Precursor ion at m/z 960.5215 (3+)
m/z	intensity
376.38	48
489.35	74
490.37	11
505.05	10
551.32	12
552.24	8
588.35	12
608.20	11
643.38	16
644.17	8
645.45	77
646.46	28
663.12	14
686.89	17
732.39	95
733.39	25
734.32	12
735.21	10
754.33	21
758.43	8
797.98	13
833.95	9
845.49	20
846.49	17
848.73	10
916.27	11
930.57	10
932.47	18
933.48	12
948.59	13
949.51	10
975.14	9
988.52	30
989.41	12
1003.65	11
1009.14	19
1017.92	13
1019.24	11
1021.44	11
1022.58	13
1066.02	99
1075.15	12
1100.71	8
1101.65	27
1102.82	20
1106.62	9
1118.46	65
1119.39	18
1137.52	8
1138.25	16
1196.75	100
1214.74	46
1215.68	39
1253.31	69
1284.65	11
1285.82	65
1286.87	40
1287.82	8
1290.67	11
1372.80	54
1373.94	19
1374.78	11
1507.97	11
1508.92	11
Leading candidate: (tmt)-LAEC(cam)DGILIASPEYN(deam)ASISGVLK(tmt)
Posterior probability: 0.95
Not ruled out: n/a
Mods: a TMT 6/10/11-plex tag on the N-terminus, carbamidomethylation on C4, deamidation on N15 and a TMT 6/10/11-plex tag on K23
Monoisotopic mass: 2878.5404 Da
Precursor mass error: +0.8 ppm
Bonds covered: 12 of 22
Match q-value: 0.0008
Order taken from the database: L1-I7, P12-N15
Interpreted peaks: 376.38 = y1 +K(tmt), 489.35 = y2 +L, 588.35 = y3 +V, 645.45 = y4 +G, 732.39 = y5 +S, 845.49 = y6 +I, 932.47 = y7 +S, 1003.65 = y8 +A, 1507.97 = y12, 754.33 = y12 2+, 797.98 = y13 2+ +S, 833.95 = y14 2+ +A, 988.52 = b7, 1214.74 = b9 +LI, 1285.82 = b10 +A, 1372.80 = b11 +S, 686.89 = b11 2+, 1017.92 = b17 2+, 1100.71 = y9-H2O, 1009.14 = b17-H2O 2+, 1137.52 = b20-H2O 2+, 1101.65 = b8 or y9-NH3, 1118.46 = b19 2+ or y9, 490.37 = y2 M+1, 646.46 = y4 M+1, 733.39 = y5 M+1, 933.48 = y7 M+1, 989.41 = b7 M+1, 1215.68 = b9 M+1, 1286.87 = b10 M+1, 1373.94 = b11 M+1, 1508.92 = y12 M+1

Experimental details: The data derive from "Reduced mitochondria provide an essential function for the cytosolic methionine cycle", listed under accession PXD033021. Species sampled: Paratrimastix pyriformis. Sample details: material: cells; tmt channels: differential centrifugation subcellular fractions (LOPIT). The peptides come from proteins digested with trypsin. Recorded with CID fragmentation (instrument: Orbitrap Fusion). Fragment m/z values are accurate only to about 0.5.